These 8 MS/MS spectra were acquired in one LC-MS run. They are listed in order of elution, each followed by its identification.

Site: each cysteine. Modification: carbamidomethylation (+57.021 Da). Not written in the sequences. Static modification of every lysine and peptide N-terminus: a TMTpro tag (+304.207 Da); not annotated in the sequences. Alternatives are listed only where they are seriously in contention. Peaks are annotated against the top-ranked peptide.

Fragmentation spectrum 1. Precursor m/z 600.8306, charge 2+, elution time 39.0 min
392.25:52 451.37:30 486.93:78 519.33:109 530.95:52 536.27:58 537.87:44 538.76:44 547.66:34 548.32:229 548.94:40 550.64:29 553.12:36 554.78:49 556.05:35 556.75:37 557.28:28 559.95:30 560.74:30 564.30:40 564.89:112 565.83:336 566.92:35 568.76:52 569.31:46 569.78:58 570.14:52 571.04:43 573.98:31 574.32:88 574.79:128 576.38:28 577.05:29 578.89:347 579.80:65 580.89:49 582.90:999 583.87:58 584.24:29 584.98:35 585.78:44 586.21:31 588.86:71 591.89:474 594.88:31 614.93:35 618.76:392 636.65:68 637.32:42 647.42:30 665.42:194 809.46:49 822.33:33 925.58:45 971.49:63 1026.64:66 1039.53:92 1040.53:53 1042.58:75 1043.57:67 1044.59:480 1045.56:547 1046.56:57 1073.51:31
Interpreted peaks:
- 809.46: y7
- 392.25: b1
- 564.30: b3
- 665.42: b4
- 925.58: b6
- 1026.64: b7
- 519.33: y4-17
- 647.42: b4-18
- 591.89: prec-18(2+)
Call: STATPYTR (prob. 90%)

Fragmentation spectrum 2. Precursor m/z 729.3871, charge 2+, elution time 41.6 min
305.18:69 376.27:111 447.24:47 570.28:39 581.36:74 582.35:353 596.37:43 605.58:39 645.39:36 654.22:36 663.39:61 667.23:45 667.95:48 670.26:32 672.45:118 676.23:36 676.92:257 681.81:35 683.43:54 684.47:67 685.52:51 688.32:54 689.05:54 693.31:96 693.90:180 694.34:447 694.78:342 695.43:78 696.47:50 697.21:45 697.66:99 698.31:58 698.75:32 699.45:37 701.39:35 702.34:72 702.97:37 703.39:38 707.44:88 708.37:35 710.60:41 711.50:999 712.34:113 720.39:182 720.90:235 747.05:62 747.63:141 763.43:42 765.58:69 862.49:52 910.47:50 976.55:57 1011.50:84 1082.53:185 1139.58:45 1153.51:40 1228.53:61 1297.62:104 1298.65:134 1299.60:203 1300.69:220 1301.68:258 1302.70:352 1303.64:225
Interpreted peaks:
- 596.37: y5
- 910.47: y8
- 1011.50: y9
- 1082.53: y10
- 376.27: b1
- 447.24: b2
- 763.43: b5
- 862.49: b6
- 976.55: b7
- 1139.58: b8
- 645.39: b4-17
- 720.39: prec-18(2+)
Call: AATNTVNYSGR (prob. 99%)

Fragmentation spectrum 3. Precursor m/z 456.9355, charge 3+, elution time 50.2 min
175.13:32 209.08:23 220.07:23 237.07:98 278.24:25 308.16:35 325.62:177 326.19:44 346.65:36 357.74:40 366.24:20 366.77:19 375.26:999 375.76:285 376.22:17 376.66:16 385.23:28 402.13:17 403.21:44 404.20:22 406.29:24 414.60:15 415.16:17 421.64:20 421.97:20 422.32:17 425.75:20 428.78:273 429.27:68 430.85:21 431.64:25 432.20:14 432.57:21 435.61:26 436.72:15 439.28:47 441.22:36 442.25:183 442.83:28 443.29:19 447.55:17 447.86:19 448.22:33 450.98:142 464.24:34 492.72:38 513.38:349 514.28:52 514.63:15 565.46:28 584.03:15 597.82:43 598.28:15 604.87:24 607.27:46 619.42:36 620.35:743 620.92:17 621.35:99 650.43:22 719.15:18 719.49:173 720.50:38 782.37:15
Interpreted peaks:
- 175.13: y1
- 385.23: y3
- 442.25: y4
- 513.38: y5
- 650.43: y6
- 325.62: y6(2+)
- 375.26: y7(2+)
- 406.29: b1
- 620.35: b3
- 719.49: b4
- 428.78: b5(2+)
- 464.24: b6(2+)
- 597.82: b9(2+)
- 450.98: prec-18(3+)
- 514.28: y5 isotope
- 720.50: b4 isotope
Call: TVDVHAGPIR (prob. 99%)

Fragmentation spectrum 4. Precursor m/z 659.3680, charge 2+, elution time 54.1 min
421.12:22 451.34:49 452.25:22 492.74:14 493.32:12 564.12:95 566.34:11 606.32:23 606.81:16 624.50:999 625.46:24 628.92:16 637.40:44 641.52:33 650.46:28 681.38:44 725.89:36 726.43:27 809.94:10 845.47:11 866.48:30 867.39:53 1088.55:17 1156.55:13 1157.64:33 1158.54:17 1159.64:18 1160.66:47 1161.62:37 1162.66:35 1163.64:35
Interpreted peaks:
- 451.34: y1
- 637.40: y3
- 866.48: y6
- 452.25: b1
- 681.38: b4
- 867.39: b6
- 650.46: prec-18(2+)
Call: FGGDADK (prob. 90%)

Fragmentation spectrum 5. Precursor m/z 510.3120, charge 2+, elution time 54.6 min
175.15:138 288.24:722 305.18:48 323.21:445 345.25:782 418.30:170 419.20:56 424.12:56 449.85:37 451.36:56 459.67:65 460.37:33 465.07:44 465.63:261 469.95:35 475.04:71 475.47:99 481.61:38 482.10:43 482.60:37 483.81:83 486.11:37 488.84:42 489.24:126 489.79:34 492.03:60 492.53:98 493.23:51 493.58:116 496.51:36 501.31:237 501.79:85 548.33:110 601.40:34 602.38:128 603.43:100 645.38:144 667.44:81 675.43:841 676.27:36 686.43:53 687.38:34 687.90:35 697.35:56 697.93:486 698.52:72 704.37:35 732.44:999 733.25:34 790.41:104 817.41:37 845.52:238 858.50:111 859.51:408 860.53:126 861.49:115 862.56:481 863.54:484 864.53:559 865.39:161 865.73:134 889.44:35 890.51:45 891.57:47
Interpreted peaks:
- 175.15: y1
- 288.24: y2
- 345.25: y3
- 460.37: y4
- 602.38: y6
- 418.30: b1
- 489.24: b2
- 675.43: b4
- 732.44: b5
- 845.52: b6
- 501.31: prec-18(2+)
- 419.20: b1 isotope
- 676.27: b4 isotope
- 733.25: b5 isotope
Call: LAADGLR (prob. 95%)

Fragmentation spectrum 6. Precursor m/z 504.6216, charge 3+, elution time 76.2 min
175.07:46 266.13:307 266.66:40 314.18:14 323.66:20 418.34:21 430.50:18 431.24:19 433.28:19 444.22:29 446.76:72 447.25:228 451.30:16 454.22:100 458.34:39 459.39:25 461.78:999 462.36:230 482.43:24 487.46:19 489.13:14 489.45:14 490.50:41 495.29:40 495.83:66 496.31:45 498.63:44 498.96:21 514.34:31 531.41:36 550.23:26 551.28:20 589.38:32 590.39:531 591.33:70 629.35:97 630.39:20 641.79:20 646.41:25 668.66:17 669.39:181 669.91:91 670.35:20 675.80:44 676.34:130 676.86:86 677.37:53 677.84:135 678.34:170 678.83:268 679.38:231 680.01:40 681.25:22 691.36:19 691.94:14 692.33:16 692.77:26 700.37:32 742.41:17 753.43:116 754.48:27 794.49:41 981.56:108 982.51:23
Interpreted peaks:
- 175.07: y1
- 444.22: y3
- 531.41: y4
- 266.13: y4(2+)
- 646.41: y5
- 323.66: y5(2+)
- 461.78: y7(2+)
- 418.34: b1
- 590.39: b3
- 753.43: b4
- 981.56: b6
- 669.39: b9(2+)
- 514.34: y4-17
- 629.35: y5-17
- 447.25: a2
- 630.39: y5-17 isotope
- 754.48: b4 isotope
- 982.51: b6 isotope
Call: LGDYLDSLRR (prob. 99%)

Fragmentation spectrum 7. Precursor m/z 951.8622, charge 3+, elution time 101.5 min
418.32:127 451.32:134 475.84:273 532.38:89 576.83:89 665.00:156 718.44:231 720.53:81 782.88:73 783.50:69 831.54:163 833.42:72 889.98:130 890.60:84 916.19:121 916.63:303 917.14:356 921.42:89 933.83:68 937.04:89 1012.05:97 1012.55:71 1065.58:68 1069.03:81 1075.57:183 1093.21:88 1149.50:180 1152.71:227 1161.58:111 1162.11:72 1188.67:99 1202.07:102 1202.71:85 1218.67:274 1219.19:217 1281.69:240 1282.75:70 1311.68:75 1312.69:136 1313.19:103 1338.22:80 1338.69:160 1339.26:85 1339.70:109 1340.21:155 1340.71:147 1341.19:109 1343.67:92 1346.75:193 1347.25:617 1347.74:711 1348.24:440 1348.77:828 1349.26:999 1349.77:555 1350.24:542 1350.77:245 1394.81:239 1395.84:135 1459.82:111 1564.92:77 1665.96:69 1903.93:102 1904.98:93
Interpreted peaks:
- 451.32: y1
- 720.53: y3
- 475.84: y5(2+)
- 1065.58: y6
- 1152.71: y7
- 576.83: y7(2+)
- 1281.69: y8
- 1394.81: y9
- 1564.92: y11
- 782.88: y11(2+)
- 1665.96: y12
- 833.42: y12(2+)
- 889.98: y13(2+)
- 1012.05: y15(2+)
- 1069.03: y16(2+)
- 1161.58: y18(2+)
- 1218.67: y19(2+)
- 418.32: b1
- 532.38: b2
- 718.44: b4
- 831.54: b5
- 1075.57: b7
- 1188.67: b8
- 1346.75: b10
- 1459.82: b11
- 1903.93: b15
- 1202.07: b19(2+)
- 665.00: b10-18(2+)
- 1282.75: y8 isotope
- 1395.84: y9 isotope
- 1904.98: b15 isotope
Call: LNGEIDELTGILESDTELRK (prob. 99%)

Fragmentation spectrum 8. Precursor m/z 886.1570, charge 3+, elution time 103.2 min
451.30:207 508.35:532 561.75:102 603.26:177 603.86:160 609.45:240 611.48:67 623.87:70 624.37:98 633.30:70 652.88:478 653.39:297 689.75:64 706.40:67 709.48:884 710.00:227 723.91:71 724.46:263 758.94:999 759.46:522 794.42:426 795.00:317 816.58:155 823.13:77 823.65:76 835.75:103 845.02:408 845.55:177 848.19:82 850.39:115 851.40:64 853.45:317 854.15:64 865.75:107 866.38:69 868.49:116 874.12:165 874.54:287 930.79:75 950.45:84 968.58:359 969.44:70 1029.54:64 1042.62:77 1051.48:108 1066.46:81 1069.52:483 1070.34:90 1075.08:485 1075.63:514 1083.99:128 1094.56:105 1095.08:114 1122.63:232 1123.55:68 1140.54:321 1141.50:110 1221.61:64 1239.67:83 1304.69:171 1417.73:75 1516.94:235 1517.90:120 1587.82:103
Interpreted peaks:
- 451.30: y1
- 508.35: y2
- 609.45: y3
- 724.46: y4
- 853.45: y5
- 968.58: y6
- 1069.52: y7
- 1140.54: y8
- 1239.67: y9
- 816.58: b5
- 1042.62: b7
- 1304.69: b9
- 652.88: b9(2+)
- 1417.73: b10
- 709.48: b10(2+)
- 1516.94: b11
- 758.94: b11(2+)
- 1587.82: b12
- 794.42: b12(2+)
- 845.02: b13(2+)
- 1075.08: b17(2+)
- 706.40: y4-18
- 950.45: y6-18
- 1051.48: y7-18
- 1122.63: y8-18
- 1221.61: y9-18
- 611.48: y9-18(2+)
- 1094.56: b18-18(2+)
- 969.44: y6 isotope
- 1070.34: y7 isotope
- 1141.50: y8 isotope
- 1517.90: b11 isotope
Call: IVADLPEYVLVATDEDTGK (prob. 99%)

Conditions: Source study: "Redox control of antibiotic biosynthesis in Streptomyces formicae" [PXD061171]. Sampled organism(s): Streptomyces formicae. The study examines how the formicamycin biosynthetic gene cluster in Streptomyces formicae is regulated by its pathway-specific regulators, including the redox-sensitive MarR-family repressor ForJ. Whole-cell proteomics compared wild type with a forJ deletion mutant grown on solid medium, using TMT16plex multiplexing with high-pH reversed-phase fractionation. Experimental condition: material: whole-cell biomass; medium: SFM agar; time: 5 days growth. Proteolysis: trypsin. Acquired on Orbitrap Eclipse with CID. Fragment masses are of low resolution, good to about 0.5 m/z.